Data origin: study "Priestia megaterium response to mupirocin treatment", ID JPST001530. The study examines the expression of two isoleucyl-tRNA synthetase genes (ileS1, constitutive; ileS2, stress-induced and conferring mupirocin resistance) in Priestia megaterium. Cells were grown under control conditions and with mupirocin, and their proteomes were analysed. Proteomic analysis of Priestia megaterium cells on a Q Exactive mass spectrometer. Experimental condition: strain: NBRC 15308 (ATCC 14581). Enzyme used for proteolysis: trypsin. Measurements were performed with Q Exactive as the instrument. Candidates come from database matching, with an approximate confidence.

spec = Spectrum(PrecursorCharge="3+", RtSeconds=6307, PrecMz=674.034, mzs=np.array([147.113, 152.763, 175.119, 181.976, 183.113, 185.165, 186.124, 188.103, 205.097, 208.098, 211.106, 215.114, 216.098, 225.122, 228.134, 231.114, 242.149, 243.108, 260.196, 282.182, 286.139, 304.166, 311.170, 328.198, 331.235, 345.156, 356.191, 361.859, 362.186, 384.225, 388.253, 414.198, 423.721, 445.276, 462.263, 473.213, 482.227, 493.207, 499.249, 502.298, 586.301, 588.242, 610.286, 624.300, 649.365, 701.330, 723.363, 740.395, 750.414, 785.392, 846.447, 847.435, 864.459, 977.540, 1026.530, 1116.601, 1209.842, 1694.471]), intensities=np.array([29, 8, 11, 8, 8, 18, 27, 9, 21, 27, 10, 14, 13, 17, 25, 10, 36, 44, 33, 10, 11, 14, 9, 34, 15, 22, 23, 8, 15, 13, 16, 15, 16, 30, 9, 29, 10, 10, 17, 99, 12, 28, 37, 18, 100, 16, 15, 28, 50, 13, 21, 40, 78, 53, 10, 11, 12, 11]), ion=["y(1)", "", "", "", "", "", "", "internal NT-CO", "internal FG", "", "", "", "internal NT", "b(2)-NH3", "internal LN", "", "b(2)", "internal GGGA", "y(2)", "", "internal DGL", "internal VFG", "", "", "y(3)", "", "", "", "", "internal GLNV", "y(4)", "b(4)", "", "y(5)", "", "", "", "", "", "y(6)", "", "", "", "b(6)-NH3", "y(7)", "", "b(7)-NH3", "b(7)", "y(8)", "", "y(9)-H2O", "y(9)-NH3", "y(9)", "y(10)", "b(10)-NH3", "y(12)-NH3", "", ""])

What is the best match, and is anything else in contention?
LQDGLNVFGVLNTFGGGALK (almost certain, 99%)

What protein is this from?
Protein translocase subunit SecY (secY, A0A0B6AVB0), residues 46 to 65.